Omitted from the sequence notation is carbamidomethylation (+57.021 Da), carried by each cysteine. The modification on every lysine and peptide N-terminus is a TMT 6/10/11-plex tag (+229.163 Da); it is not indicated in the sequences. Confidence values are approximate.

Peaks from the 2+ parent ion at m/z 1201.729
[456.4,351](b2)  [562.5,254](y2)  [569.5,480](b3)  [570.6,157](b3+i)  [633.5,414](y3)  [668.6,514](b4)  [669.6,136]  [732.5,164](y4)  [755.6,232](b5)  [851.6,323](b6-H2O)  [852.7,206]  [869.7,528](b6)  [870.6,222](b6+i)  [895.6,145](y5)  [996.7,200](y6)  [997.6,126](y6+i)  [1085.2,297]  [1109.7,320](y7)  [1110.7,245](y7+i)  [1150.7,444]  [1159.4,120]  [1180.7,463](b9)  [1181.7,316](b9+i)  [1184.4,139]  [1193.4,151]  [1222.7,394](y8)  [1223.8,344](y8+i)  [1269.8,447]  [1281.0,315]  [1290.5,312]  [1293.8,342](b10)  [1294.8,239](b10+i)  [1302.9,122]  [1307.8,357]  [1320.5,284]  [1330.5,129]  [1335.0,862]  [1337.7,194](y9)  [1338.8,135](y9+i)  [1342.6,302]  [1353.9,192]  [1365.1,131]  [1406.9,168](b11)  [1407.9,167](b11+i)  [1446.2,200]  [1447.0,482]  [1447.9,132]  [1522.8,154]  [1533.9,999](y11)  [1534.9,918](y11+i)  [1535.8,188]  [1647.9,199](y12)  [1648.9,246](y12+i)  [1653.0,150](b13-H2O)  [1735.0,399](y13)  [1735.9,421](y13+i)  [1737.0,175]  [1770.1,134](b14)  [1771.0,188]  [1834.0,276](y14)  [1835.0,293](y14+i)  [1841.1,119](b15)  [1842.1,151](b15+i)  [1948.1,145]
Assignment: LLIVSNPVDILTYVAWK
Confidence in the match: 0.99
Close rivals: -
Modifications: only the fixed ones
Formula: C110[13C]8H190N22[15N]2O28
Protein: L-lactate dehydrogenase A chain (Ldha, P06151)
Position in protein: 133-149
Order not fixed by the main ion series: L1-L2, P7-V8, W16-K17

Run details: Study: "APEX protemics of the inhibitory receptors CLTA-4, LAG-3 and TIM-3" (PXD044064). The sample originates from Mus musculus. Sample details: strain: CL4 TCR transgenic BALB/c; material: CD8+ cytotoxic T cells; medium: IL-2 medium; extract: streptavidin pull-down of APEX2 biotinylated proteins. Digest: trypsin. Note that the data were acquired on Orbitrap Fusion with CID fragmentation. The fragment scans are low resolution (about ±0.5 m/z).